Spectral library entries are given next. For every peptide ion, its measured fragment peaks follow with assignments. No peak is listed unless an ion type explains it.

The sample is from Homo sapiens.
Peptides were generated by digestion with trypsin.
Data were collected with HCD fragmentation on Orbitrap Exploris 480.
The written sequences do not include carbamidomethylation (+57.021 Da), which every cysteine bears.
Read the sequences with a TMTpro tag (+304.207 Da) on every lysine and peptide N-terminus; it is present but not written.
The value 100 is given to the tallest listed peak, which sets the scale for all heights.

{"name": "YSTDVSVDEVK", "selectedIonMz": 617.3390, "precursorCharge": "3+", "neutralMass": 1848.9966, "msms": [[136.076, 13, "imm(Y)"], [159.113, 18, "int VS-CO"], [169.097, 6, "int VS-H2O"], [187.108, 21, "int VS"], [199.071, 2, "int TD-H2O"], [201.123, 5, "int EV-CO"], [215.103, 9, "int DV"], [217.082, 9, "int TD"], [229.118, 3, "int EV"], [245.077, 13, "int DE"], [284.124, 5, "int DVS-H2O"], [302.135, 10, "int DVS"], [305.215, 26, "cleaved tag"], [344.145, 4, "int VDE"], [440.282, 4, "a1"], [451.320, 94, "y1"], [468.278, 18, "b1"], [537.299, 2, "b2-H2O"], [550.389, 29, "y2"], [555.311, 14, "b2"], [638.349, 8, "b3-H2O"], [656.358, 11, "b3"], [661.420, 4, "y3-H2O"], [679.431, 9, "y3"], [753.374, 4, "b4-H2O"], [771.385, 100, "b4"], [794.458, 18, "y4"], [842.457, 4, "a5"], [870.453, 19, "b5"], [929.488, 2, "a6"], [939.475, 30, "b6-H2O"], [957.485, 16, "b6"]]}
Conf.: very high

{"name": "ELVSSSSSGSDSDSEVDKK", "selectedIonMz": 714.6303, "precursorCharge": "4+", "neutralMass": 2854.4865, "msms": [[145.061, 5, "int SG"], [147.076, 8, "int SS-CO"], [157.061, 22, "int SS-H2O"], [175.071, 13, "int SS"], [199.072, 3, "int SE-H2O"], [203.066, 8, "int SD"], [214.082, 6, "int SSG-H2O"], [217.082, 4, "int SE"], [232.093, 3, "int SSG"], [305.215, 17, "cleaved tag"], [406.263, 5, "a1"], [434.257, 39, "b1"], [442.315, 23, "y2^2"], [451.320, 26, "y1"], [499.828, 25, "y3^2"], [519.347, 7, "a2"], [547.341, 100, "b2"], [549.363, 20, "y4^2"], [613.885, 8, "y5^2"], [618.416, 6, "a3"], [646.410, 73, "b3"], [657.400, 23, "y6^2"], [733.442, 33, "b4"], [749.426, 3, "y8-H2O^2"], [758.430, 15, "y8^2"], [802.464, 15, "b5-H2O"], [815.942, 12, "y9^2"], [820.474, 12, "b5"], [859.457, 8, "y10^2"], [887.969, 15, "y11^2"], [889.494, 11, "b6-H2O"], [907.507, 9, "b6"], [922.480, 3, "y12-H2O^2"], [931.488, 7, "y12^2"], [975.000, 4, "y13^2"], [976.528, 5, "b7-H2O"], [994.535, 4, "b7"], [998.650, 5, "y3"]]}
Conf.: very high

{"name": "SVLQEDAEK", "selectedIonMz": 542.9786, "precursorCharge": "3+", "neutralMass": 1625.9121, "msms": [[159.076, 7, "int DA-CO"], [173.092, 3, "int AE-CO"], [187.071, 4, "int DA"], [201.087, 3, "int AE"], [217.082, 2, "int ED-CO"], [226.164, 2, "y1^2"], [227.066, 5, "int ED-H2O"], [230.114, 2, "int QE-CO"], [240.097, 3, "int QE-H2O"], [242.150, 6, "int LQ"], [245.077, 4, "int ED"], [258.108, 5, "int QE"], [281.680, 4, "y2-H2O^2"], [305.214, 17, "cleaved tag"], [355.125, 5, "int QED-H2O"], [364.252, 3, "a1"], [373.135, 3, "int QED"], [392.246, 36, "b1"], [451.320, 55, "y1"], [463.320, 17, "a2"], [473.305, 11, "b2-H2O"], [491.315, 100, "b2"], [562.353, 15, "y2-H2O"], [576.404, 8, "a3"], [580.362, 27, "y2"], [604.399, 60, "b3"], [633.391, 1, "y3-H2O"], [651.400, 15, "y3"], [704.462, 3, "a4"], [732.458, 16, "b4"], [766.426, 9, "y4"], [844.474, 1, "b5-NH3"], [861.501, 2, "b5"], [877.458, 2, "y5-H2O"], [895.469, 4, "y5"], [959.499, 1, "b6-NH3"], [976.526, 3, "b6"]]}
Conf.: very high